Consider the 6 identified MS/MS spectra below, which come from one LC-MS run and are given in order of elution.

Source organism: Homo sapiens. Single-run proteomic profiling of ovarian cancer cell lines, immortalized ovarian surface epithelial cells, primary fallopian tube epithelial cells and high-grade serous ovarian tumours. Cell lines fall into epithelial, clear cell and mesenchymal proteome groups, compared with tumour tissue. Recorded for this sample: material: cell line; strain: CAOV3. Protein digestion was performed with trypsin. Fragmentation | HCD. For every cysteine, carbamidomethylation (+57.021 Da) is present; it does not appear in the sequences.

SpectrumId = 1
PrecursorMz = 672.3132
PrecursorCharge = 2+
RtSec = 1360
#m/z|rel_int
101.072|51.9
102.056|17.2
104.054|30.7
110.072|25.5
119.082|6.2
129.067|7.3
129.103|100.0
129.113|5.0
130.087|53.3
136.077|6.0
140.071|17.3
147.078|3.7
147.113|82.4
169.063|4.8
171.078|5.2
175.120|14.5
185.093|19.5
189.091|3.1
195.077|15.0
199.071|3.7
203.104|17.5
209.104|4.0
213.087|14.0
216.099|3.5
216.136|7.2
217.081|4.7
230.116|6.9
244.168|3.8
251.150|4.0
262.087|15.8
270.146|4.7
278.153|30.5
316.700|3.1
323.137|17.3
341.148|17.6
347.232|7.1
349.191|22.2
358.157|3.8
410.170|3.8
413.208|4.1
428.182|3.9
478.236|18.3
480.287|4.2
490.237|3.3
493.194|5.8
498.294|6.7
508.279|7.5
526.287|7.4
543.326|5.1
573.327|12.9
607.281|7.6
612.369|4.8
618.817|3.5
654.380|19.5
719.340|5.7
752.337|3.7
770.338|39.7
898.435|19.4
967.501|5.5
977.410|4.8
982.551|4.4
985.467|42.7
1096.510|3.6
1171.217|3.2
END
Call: ETQSKYEEAMK
Certainty: almost certain
Formula: C56H90N14O22S
Calculated monoisotopic mass: 1342.6075 Da
Intensity explained: 67%
Backbone bonds with an ion: 8 of 10
From protein: Ankycorbin (RAI14, Q9P0K7)
Observed mass: 1342.612 Da
Interpreted peaks:
101.072,immonium Q
102.056,a1+
104.054,immonium M
129.103,y1-H2O+
130.087,y1-NH3+
136.077,immonium Y
147.113,y1+
203.104,a2+
213.087,b2-H2O+
216.099,int QS
216.136,int SK
230.116,int TQ
278.153,y2+
341.148,b3-H2O+
349.191,y3+
428.182,b4-H2O+
478.236,y4+
493.194,int YEEA
607.281,y5+
719.340,b6-H2O+
752.337,y6-H2O+
770.338,y6+
898.435,y7+
985.467,y8+
1096.510,y9-NH3+

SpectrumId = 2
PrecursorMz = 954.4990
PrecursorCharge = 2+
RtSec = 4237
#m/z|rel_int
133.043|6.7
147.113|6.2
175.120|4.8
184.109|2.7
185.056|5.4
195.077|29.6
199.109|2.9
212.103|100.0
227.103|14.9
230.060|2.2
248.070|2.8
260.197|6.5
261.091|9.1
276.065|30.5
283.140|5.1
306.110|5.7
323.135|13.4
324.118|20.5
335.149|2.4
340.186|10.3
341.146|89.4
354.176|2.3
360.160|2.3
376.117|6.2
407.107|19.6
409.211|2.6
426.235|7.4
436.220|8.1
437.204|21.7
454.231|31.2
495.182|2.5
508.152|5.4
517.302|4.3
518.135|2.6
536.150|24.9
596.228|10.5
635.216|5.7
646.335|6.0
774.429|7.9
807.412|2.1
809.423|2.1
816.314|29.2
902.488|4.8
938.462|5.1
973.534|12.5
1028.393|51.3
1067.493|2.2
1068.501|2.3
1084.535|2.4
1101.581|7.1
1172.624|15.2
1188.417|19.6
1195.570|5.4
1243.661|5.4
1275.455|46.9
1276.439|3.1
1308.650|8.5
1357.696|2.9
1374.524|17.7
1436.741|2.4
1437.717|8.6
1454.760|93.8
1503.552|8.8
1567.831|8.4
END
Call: NPELPNAAQAQKEEQLK
Certainty: almost certain
Formula: C81H134N24O29
Calculated monoisotopic mass: 1906.9749 Da
Intensity explained: 61%
Backbone bonds with an ion: 14 of 16
From protein: SWI/SNF-related matrix-associated actin-dependent regulator of chromatin subfamily A member 5 (SMARCA5, O60264)
Observed mass: 1906.983 Da
Interpreted peaks:
147.113,y1+
184.109,a2+
195.077,b2-NH3+
199.109,int PE-CO
212.103,b2+
227.103,int PE
260.197,y2+
283.140,int PNA
323.135,b3-H2O+
324.118,b3-NH3+
340.186,int PEL
341.146,b3+
354.176,int PNAA
426.235,a4+
436.220,b4-H2O+
437.204,b4-NH3+
454.231,b4+
517.302,y4+
646.335,y5+
774.429,y6+
807.412,b8+
902.488,y7+
973.534,y8+
1101.581,y9+
1172.624,y10+
1243.661,y11+
1357.696,y12+
1436.741,y13-H2O+
1437.717,y13-NH3+
1454.760,y13+
1567.831,y14+

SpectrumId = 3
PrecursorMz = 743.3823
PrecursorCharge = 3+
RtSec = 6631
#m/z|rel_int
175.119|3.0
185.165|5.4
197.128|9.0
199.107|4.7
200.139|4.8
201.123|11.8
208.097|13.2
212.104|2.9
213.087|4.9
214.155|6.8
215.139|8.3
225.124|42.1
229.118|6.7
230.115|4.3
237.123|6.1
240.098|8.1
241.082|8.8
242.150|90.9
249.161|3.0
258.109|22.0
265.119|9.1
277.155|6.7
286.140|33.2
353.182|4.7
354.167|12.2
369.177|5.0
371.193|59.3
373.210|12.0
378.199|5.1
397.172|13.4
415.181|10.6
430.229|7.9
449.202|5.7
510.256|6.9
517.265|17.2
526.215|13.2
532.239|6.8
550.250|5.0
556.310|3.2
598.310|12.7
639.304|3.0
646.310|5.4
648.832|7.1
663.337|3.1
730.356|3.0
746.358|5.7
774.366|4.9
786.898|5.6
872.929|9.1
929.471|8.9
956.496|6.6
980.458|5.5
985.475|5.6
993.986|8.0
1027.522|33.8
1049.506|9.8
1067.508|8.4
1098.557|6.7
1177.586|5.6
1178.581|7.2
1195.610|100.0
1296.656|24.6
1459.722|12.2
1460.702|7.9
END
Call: IQELGDLYTPAPGRAESGPEK
Certainty: almost certain
Formula: C97H154N26O34
Calculated monoisotopic mass: 2227.1121 Da
Intensity explained: 80%
Backbone bonds with an ion: 13 of 20
From protein: PIH1 domain-containing protein 1 (PIH1D1, Q9NWS0)
Observed mass: 2227.125 Da
Interpreted peaks:
199.107,int TP
201.123,int DL-CO
214.155,a2+
225.124,b2-NH3+
229.118,int DL
230.115,int QE-CO
237.123,int YT-CO
240.098,int QE-H2O
242.150,b2+
249.161,int LY-CO
258.109,int QE
265.119,int YT
277.155,int LY
286.140,int LGD
353.182,b3-H2O+
354.167,b3-NH3+
371.193,b3+
373.210,y3+
415.181,int ELGD
430.229,y4+
449.202,int GDLY
517.265,y5+
598.310,y12++
639.304,b6-NH3+
646.310,y6+
648.832,y13++
730.356,y14++
786.898,y15++
872.929,y17++
929.471,y18++
985.475,y19-NH3++
993.986,y19++
1027.522,y10+
1049.506,y20-NH3++
1098.557,y11+
1177.586,y12-H2O+
1178.581,y12-NH3+
1195.610,y12+
1296.656,y13+
1459.722,y14+

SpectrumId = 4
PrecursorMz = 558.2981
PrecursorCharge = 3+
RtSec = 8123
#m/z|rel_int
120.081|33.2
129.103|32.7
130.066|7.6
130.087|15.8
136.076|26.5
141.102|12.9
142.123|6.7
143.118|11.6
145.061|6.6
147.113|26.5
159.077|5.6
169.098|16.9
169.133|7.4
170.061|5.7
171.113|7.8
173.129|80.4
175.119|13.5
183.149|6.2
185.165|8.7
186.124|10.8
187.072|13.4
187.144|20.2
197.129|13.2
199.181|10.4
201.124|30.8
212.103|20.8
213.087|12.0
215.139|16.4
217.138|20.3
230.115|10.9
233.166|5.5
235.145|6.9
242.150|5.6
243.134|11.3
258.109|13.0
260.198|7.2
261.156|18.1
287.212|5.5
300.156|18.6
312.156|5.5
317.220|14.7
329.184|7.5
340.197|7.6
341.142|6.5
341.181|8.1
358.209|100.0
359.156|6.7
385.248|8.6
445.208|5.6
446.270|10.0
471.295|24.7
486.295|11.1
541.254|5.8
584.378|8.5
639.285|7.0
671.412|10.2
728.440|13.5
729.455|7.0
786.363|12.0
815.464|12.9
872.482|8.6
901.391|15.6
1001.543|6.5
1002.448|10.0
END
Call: SIQETLGESGSLLPNK
Certainty: almost certain
Formula: C71H121N19O27
Calculated monoisotopic mass: 1671.8679 Da
Intensity explained: 44%
Backbone bonds with an ion: 9 of 15
From protein: Small ribosomal subunit protein mS37 (CHCHD1, Q96BP2)
Observed mass: 1671.872 Da
Interpreted peaks:
129.103,y1-H2O+
130.087,y1-NH3+
147.113,y1+
173.129,a2+
201.124,b2+
261.156,y2+
300.156,int LGE
312.156,b3-NH3+
329.184,b3+
340.197,y3-H2O+
341.181,y3-NH3+
358.209,y3+
359.156,int QET
471.295,y4+
584.378,y5+
671.412,y6+
815.464,y8+

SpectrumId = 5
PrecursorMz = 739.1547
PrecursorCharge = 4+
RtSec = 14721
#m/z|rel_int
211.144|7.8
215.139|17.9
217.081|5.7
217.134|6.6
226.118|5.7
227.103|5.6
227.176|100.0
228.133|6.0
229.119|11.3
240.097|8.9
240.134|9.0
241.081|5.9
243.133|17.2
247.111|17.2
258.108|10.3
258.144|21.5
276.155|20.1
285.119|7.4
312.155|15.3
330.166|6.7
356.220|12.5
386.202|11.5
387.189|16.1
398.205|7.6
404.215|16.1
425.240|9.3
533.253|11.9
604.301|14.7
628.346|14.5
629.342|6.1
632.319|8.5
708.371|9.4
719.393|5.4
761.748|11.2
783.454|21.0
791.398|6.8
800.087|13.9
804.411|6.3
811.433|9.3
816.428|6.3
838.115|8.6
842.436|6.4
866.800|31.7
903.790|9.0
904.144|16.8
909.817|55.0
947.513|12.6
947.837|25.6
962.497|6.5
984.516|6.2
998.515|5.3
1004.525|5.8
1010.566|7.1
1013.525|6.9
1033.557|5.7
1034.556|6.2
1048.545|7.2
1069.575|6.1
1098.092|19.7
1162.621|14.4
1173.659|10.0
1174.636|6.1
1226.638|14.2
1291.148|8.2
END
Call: LLESLDQLELRVEALREAATAVEQEK
Certainty: highly likely
Formula: C127H217N35O45
Calculated monoisotopic mass: 2952.5768 Da
Intensity explained: 57%
Backbone bonds with an ion: 11 of 25
From protein: BAG family molecular chaperone regulator 2 (BAG2, O95816)
Observed mass: 2952.590 Da
Interpreted peaks:
215.139,int LE-CO
217.081,int ES
227.176,b2+
229.119,int LD
240.097,int EQ-H2O
243.133,int LE
258.108,int EQ
258.144,y2-H2O+
276.155,y2+
312.155,int LES-H2O
330.166,int LES
356.220,b3+
386.202,y3-H2O+
387.189,y3-NH3+
404.215,y3+
425.240,b4-H2O+
533.253,y4+
632.319,y5+
708.371,y13++
761.748,y20+++
800.087,y21+++
804.411,y7+
866.800,y23+++
909.817,y24+++
947.513,y25+++
1069.575,y19-NH3++

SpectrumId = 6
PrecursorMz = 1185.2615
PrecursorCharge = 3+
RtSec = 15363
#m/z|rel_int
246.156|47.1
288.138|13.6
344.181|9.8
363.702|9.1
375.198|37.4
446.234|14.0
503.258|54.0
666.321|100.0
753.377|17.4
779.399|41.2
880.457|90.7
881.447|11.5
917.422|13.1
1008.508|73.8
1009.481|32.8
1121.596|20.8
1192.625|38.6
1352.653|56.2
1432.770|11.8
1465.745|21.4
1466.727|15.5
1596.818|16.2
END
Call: GMVWNTDLVETLELQNLMLCALQTIYGAEAR with an M+1 precursor
Certainty: highly likely
Formula: C155H250N40O49S3
Calculated monoisotopic mass: 3551.7462 Da
Intensity explained: 85%
Backbone bonds with an ion: 14 of 30
From protein: Succinate dehydrogenase [ubiquinone] flavoprotein subunit, mitochondrial (SDHA, P31040)
Observed mass: 3552.763 Da (M+1 peak)
Interpreted peaks:
246.156,y2+
288.138,b3+
344.181,int ETL
375.198,y3+
446.234,y4+
503.258,y5+
666.321,y6+
779.399,y7+
880.457,y8+
917.422,b8+
1008.508,y9+
1121.596,y10+
1192.625,y11+
1352.653,y12+
1465.745,y13+